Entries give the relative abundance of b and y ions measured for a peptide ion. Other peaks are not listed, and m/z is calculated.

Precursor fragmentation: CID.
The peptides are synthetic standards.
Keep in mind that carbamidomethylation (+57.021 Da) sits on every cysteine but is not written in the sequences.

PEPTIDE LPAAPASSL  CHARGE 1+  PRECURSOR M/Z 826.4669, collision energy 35
713.383	15 <y(8)>
695.372	10 <b(8)>
616.330	2 <y(7)>
608.340	10 <b(7)>
545.293	24 <y(6)>
521.308	12 <b(6)>
474.256	100 <y(5)>
450.271	2 <b(5)>
377.203	1 <y(4)>
353.218	5 <b(4)>
306.166	3 <y(3)>
282.181	1 <b(3)>

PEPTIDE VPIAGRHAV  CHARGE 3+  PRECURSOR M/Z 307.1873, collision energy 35
723.426	1 <y(7)>
610.342	1 <y(6)>
539.305	1 <y(5)>
482.283	1 <y(4)>
410.743	100 <y(8)^2>
401.738	5 <b(8)^2>
381.250	1 <b(4)>
366.219	1 <b(7)^2>
362.217	19 <y(7)^2>
326.182	1 <y(3)>
297.690	1 <b(6)^2>
270.156	1 <y(5)^2>
241.645	1 <y(4)^2>
197.128	3 <b(2)>
189.123	1 <y(2)>
118.086	1 <y(1)>

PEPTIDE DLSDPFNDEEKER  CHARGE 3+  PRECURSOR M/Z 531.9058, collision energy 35
1162.453	1 <b(10)>
1066.480	1 <y(8)>
1033.411	1 <b(9)>
919.412	1 <y(7)>
904.368	1 <b(8)>
805.369	1 <y(6)>
789.341	1 <b(7)>
739.842	1 <y(12)^2>
710.299	1 <b(12)^2>
690.342	1 <y(5)>
683.299	100 <y(11)^2>
675.298	1 <b(6)>
645.778	1 <b(11)^2>
639.784	9 <y(10)^2>
582.270	14 <y(9)^2>
561.299	1 <y(4)>
533.744	1 <y(8)^2>
460.209	1 <y(7)^2>
432.257	1 <y(3)>
431.177	2 <b(4)>
403.188	1 <y(6)^2>
345.674	1 <y(5)^2>
316.150	2 <b(3)>
304.162	1 <y(2)>
281.153	1 <y(4)^2>
229.118	9 <b(2)>
175.119	1 <y(1)>

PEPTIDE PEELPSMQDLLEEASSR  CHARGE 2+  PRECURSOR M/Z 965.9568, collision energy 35
1833.854	1 <y(16)>
1756.795	1 <b(16)>
1704.811	2 <y(15)>
1669.763	1 <b(15)>
1582.730	2 <b(14)>
1575.768	7 <y(14)>
1511.693	2 <b(13)>
1462.684	100 <y(13)>
1382.651	4 <b(12)>
1365.631	7 <y(12)>
1278.599	4 <y(11)>
1253.608	3 <b(11)>
1147.559	10 <y(10)>
1140.524	2 <b(10)>
1027.440	6 <b(9)>
1019.500	8 <y(9)>
917.430	1 <y(16)^2>
912.413	3 <b(8)>
904.473	9 <y(8)>
852.909	1 <y(15)^2>
791.389	7 <y(7)>
788.388	5 <y(14)^2>
784.355	3 <b(7)>
731.846	11 <y(13)^2>
683.319	1 <y(12)^2>
678.305	9 <y(6)>
653.314	1 <b(6)>
574.283	1 <y(10)^2>
566.282	1 <b(5)>
549.263	5 <y(5)>
510.254	1 <y(9)^2>
469.229	17 <b(4)>
420.220	3 <y(4)>
356.145	10 <b(3)>
349.183	2 <y(3)>